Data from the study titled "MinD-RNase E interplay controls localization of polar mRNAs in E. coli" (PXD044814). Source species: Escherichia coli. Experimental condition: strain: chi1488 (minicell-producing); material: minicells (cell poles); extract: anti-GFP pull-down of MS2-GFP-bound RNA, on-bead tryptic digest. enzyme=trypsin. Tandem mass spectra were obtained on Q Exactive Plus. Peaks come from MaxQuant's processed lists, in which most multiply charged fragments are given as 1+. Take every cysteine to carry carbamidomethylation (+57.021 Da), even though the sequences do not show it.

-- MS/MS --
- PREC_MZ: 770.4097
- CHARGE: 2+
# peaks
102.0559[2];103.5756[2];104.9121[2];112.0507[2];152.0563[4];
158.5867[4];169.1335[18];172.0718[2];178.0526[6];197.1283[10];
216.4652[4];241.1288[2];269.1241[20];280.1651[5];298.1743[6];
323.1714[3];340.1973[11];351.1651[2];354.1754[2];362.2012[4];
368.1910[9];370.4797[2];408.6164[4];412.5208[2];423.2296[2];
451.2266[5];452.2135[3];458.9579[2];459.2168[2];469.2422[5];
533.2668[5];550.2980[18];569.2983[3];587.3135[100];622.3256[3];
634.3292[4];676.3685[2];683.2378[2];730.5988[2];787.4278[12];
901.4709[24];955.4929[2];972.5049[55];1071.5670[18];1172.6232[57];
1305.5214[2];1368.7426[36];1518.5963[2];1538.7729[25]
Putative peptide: GNPVTVANSIPQAGSK - 99%
PTMs: none | Monoisotopic mass: 1538.8053 Da | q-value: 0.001 | Organism: Escherichia coli | Neutral mass: 1538.805 Da | Termini: one end was not made by the enzyme
Peak annotations: 169.1335 [internal PV-CO] | 172.0718 [b2] | 197.1283 [internal PV] | 241.1288 [a3] | 269.1241 [b3] | 280.1651 [internal PVT-H2O] | 298.1743 [internal PVT] | 340.1973 [a4] | 351.1651 [b4-NH3] | 354.1754 [internal PQAG] | 362.2012 [y4] | 368.1910 [b4] | 451.2266 [b5-H2O] | 452.2135 [b5-NH3] | 469.2422 [b5] | 550.2980 [b6-H2O] | 569.2983 [y6-H2O] | 587.3135 [y6] | 622.3256 [b7-NH3] | 676.3685 [y14-NH3^2+] | 787.4278 [y8] | 901.4709 [y9] | 955.4929 [y10-NH3] | 972.5049 [y10] | 1071.5670 [y11] | 1172.6232 [y12] | 1368.7426 [y14]